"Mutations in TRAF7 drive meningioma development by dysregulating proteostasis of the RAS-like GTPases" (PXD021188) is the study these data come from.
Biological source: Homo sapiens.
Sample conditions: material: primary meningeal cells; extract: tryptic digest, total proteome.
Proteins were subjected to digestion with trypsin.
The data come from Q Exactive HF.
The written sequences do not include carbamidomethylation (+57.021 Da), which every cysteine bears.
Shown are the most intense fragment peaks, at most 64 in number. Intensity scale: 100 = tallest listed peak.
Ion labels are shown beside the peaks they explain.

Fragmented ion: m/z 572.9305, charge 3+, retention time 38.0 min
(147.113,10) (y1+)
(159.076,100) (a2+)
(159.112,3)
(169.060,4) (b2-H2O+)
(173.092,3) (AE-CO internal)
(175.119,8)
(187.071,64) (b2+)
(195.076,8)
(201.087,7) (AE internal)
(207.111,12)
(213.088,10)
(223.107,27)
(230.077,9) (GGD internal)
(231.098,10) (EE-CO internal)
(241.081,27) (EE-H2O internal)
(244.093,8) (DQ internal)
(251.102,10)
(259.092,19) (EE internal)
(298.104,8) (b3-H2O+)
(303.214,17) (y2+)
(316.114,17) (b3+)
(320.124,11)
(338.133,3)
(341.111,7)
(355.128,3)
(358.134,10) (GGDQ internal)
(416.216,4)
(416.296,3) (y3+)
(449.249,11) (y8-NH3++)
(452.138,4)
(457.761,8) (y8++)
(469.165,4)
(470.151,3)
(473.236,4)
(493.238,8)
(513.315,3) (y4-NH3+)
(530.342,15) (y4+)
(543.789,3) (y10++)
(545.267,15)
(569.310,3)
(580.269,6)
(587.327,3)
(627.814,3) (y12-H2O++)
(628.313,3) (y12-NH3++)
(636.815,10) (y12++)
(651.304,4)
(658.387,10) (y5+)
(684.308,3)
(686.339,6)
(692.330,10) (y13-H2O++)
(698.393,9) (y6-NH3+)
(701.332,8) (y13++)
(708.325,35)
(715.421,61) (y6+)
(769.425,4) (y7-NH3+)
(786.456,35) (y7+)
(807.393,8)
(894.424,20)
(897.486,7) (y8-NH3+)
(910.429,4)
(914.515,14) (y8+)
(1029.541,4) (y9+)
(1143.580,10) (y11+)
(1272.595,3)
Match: DAEEEGGDQAGQNIRK
Reliability: 99%
PTMs: none
Chemical formula: C67H109N23O30
Calculated mass: 1715.7711 Da
Intensity explained: 69%
Cleavages seen: 14 of 15
From protein: Pre-mRNA-splicing factor ATP-dependent RNA helicase PRP16 (DHX38, Q92620)
Taxon: Homo sapiens